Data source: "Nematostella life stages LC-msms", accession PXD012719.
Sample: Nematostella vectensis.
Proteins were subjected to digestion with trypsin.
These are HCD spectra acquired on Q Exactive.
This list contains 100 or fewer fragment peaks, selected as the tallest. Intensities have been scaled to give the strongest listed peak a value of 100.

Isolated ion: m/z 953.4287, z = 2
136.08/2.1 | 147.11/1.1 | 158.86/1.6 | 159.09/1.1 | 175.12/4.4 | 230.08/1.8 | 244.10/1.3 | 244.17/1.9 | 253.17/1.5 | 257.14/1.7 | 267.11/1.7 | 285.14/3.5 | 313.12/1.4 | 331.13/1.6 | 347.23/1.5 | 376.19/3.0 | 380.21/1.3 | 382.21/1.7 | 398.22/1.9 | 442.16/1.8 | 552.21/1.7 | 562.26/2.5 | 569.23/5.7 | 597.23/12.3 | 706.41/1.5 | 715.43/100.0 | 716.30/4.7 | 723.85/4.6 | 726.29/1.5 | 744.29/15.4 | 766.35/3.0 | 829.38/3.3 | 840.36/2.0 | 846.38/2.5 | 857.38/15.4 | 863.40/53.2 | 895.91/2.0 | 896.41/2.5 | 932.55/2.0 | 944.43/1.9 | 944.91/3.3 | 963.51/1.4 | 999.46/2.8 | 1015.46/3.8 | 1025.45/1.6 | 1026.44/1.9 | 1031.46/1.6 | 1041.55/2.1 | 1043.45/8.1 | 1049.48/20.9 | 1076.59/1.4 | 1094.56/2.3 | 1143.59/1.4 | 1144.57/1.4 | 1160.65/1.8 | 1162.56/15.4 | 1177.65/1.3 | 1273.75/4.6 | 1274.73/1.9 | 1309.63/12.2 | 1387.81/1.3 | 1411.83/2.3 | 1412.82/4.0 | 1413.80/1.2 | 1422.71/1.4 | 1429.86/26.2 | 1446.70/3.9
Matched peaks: y3 +NSR = 376.19; y5 +GE = 562.26; y7 +GF = 766.35; y8 +P = 863.40; y9 +W = 1049.48; y10 +L = 1162.56; y11 +F = 1309.63; y12 +H = 1446.70; y12(2+) = 723.85; y15(2+) +NTE = 895.91; b5 = 597.23; b6 +F = 744.29; b7 +L = 857.38; b8 +W = 1043.45; y8-NH3 = 846.38; y9-H2O = 1031.46; b3-H2O = 313.12; b4-H2O = 442.16; b6-H2O = 726.29; b7-NH3 = 840.36; b8-H2O = 1025.45; b8-NH3 = 1026.44; a5 = 569.23; a6 = 716.30; a7 = 829.38; a8 = 1015.46; precursor-H2O(2+) = 944.43; precursor-NH3(2+) = 944.91; internal-HF = 285.14; internal-HFL = 398.22; y15(2+)+i = 896.41
Ranked matches:
- DNTEHFLWPGFGENSR, probability 99%
Modifications: none; Monoisotopic mass: 1904.8442 Da; Precursor error: -0.7 ppm; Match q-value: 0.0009; Protein match: phosphoenolpyruvate carboxykinase (GTP) (NEMVEDRAFT_v1g166171, A7S417); Location: 520-535; Taxon: Nematostella vectensis; Neutral mass: 1904.843 Da